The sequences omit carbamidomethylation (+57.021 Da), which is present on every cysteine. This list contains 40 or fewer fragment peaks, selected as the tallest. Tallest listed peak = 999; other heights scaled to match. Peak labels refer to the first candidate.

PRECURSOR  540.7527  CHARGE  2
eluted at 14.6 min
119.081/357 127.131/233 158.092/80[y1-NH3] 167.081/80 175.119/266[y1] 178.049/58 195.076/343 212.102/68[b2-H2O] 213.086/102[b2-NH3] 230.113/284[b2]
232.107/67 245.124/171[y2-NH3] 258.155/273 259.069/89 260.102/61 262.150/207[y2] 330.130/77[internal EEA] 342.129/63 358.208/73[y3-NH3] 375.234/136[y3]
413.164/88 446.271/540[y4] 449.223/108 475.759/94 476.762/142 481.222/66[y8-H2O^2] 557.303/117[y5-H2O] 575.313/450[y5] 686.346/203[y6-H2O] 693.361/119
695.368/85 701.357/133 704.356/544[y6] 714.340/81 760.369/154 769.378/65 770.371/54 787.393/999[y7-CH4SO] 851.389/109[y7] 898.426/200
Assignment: TQM(ox)EEALSR, 99%
Modifications: oxidation on M3
Formula: C42H73N13O18S
Theoretical neutral mass: 1079.4917 Da
Mass error: -0.8 ppm
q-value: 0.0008
From protein: ATP-dependent Clp protease proteolytic subunit (clpP, A0AA45LCV1)
Residues: 158-166
Taxon: Actinosynnema pretiosum
Measured neutral mass: 1079.491 Da
Residues whose order the peaks leave open: T1-Q2

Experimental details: Organism: Actinosynnema pretiosum. enzyme=trypsin. Instrument: Orbitrap Fusion Lumos, HCD.